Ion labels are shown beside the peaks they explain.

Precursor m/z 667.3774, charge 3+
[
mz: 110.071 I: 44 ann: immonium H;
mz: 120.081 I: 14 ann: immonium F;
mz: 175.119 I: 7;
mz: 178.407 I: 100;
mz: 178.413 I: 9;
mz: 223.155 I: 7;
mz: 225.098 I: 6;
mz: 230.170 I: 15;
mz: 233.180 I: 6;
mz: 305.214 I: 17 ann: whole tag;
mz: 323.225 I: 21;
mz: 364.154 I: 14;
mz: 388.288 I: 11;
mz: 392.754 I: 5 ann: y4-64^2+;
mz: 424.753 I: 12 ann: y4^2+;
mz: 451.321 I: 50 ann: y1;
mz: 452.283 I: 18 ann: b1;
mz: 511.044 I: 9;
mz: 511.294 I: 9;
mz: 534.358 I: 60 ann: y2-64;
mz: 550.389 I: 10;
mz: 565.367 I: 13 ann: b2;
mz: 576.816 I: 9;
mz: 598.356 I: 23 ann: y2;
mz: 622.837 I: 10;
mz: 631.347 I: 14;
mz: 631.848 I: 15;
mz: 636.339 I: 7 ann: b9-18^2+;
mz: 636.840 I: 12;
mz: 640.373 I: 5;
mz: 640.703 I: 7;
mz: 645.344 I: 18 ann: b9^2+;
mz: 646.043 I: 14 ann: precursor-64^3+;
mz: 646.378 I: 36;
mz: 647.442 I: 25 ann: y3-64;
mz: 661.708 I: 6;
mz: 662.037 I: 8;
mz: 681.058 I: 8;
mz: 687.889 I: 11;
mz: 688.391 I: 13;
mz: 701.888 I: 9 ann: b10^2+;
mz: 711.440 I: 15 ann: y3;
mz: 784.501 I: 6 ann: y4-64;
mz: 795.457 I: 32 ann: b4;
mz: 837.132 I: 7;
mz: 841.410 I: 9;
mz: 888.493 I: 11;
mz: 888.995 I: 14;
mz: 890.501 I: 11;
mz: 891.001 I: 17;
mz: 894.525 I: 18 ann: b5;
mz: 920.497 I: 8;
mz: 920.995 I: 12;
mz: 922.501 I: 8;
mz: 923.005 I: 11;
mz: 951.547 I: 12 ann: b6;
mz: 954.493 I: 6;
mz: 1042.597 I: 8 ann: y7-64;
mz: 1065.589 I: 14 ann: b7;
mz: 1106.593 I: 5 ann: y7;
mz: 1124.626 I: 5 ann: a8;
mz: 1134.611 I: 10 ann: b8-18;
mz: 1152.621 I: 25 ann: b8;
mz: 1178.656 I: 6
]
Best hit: (tmtpro)-FLTEVGNSHIM(ox)K(tmtpro) (0.99)
Modified residues: a TMTpro tag on the N-terminus, oxidation on M11 and a TMTpro tag on K12
Calculated mass: 1999.1058 Da
Error: +2.3 ppm
Bonds covered: 10 of 11
Protein: Dual E2 ubiquitin-conjugating enzyme/E3 ubiquitin-protein ligase BIRC6 (BIRC6, Q9NR09)
Residues the ladder does not order: T3-E4

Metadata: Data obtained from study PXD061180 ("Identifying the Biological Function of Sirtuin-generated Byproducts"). Sample organism: Homo sapiens. Conditions of this sample: strain: HCT116; material: cell lysate; extract: soluble fraction after 48-58 °C heat gradient; multiplexed treatments: water control, O-acetyl-ADP-ribose, ADP-ribose, nicotinamide, NAD, AMP (1 mM each). Proteins were subjected to digestion with trypsin. The mass spectrometer used was Orbitrap Fusion Lumos, with HCD as the fragmentation method.